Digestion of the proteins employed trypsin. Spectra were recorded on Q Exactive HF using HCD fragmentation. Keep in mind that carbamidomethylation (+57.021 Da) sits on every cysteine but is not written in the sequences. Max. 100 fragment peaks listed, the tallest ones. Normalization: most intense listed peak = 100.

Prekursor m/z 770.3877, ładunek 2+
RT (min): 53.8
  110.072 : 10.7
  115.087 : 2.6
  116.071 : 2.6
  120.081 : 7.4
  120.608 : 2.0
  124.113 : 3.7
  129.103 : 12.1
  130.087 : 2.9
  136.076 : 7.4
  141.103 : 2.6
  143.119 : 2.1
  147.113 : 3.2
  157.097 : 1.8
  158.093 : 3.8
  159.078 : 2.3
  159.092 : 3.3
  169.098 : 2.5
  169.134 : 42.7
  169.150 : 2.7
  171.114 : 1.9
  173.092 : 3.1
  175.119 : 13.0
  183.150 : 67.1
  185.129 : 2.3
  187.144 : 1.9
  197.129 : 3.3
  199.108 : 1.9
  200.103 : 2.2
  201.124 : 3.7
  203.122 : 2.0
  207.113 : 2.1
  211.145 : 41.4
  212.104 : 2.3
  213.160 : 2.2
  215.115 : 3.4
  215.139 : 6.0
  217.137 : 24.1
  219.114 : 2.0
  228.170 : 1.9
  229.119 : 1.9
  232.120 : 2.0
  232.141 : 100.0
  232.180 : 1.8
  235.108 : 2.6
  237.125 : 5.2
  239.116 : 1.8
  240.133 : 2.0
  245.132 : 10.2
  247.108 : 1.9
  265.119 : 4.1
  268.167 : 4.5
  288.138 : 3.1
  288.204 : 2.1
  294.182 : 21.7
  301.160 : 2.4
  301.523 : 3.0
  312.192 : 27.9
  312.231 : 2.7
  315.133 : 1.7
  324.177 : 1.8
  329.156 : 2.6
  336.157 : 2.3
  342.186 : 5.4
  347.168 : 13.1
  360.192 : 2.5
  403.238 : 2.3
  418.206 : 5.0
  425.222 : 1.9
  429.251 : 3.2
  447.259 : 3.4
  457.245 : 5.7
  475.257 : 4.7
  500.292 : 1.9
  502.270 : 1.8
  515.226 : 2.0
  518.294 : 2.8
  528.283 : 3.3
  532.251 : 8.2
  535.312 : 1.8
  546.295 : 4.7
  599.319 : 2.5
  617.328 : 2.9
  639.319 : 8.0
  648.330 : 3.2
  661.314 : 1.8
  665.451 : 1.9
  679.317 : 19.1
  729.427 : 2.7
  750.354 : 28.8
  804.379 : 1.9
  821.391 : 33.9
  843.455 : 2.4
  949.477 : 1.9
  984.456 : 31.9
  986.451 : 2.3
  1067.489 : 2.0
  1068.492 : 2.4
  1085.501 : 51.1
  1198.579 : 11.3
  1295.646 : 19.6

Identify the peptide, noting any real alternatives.
LMPLTYAAFNAN(+0.98)GR
Est. probability: 0.99

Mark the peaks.
175.12	y(1)
232.14	y(2)
347.17	y(3)
418.21	y(4)
532.25	y(5)
679.32	y(6)
750.35	y(7)
821.39	y(8)
984.46	y(9)
1085.50	y(10)
1198.58	y(11)
1295.65	y(12)
648.33	y(12)^2
245.13	b(2)
342.19	b(3)
158.09	y(1)-NH3
215.12	y(2)-NH3
329.16	y(3)-H2O
515.23	y(5)-NH3
1067.49	y(10)-H2O
639.32	y(12)-H2O^2
324.18	b(3)-H2O
217.14	a(2)
183.15	internal PL-CO
187.14	internal LT-CO
197.13	internal LT-H2O
207.11	internal YA-CO
211.15	internal PL
215.14	internal LT
219.11	internal AF
235.11	internal YA
237.13	internal TY-CO
247.11	internal TY-H2O
265.12	internal TY
294.18	internal PLT-H2O
312.19	internal PLT
336.16	internal TYA
475.26	internal PLTY
546.30	internal PLTYA
617.33	internal PLTYAA
120.08	F immonium
136.08	Y immonium
1068.49	y(10)-H2O+i

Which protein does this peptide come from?
Flavin-dependent thymidylate synthase (thyX, A0ABY6IF17), residues 230 to 243.

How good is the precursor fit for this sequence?
The error is +3.7 ppm relative to the theoretical m/z of 770.3849.